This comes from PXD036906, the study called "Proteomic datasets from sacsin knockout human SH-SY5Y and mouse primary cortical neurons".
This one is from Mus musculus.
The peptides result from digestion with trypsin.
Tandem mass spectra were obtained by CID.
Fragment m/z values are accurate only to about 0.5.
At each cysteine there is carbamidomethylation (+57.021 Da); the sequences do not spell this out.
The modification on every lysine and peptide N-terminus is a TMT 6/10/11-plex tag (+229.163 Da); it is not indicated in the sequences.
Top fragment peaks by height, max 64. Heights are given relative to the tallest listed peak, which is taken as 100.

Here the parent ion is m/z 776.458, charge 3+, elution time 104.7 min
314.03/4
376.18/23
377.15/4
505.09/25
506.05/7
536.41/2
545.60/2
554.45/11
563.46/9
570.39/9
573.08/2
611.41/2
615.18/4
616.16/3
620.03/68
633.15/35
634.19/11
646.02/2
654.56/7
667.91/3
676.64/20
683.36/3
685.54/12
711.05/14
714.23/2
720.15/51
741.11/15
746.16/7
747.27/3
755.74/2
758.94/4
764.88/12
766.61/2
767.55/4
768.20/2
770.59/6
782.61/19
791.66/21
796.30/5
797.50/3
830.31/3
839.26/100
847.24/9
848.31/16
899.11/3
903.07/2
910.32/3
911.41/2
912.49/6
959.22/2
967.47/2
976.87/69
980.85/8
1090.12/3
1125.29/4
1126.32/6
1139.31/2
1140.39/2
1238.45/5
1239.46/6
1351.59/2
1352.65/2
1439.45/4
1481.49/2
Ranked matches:
- VQLLLNGGDVLETLQEK | firm
Modified residues: only the fixed ones
Elemental formula: C98[13C]8H181N23[15N]2O32
Monoisotopic mass: 2326.3514 Da
Bonds covered: 12 of 16
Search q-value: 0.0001
Species: Mus musculus
Explained peaks: 376.18 = y(1); 505.09 = y(2); 633.15 = y(3); 746.16 = y(4); 847.24 = y(5); 683.36 = b(4); 796.30 = b(5); 910.32 = b(6); 967.47 = b(7); 1139.31 = b(9); 1238.45 = b(10); 620.03 = b(10)^2; 1351.59 = b(11); 676.64 = b(11)^2; 741.11 = b(12)^2; 791.66 = b(13)^2; 848.31 = b(14)^2; 976.87 = b(16)^2; 615.18 = y(3)-18; 830.31 = y(5)-17; 839.26 = b(14)-18^2; 570.39 = b(9)^2 or b(3); 377.15 = y(1)+i; 506.05 = y(2)+i; 634.19 = y(3)+i; 747.27 = y(4)+i; 1352.65 = b(11)+i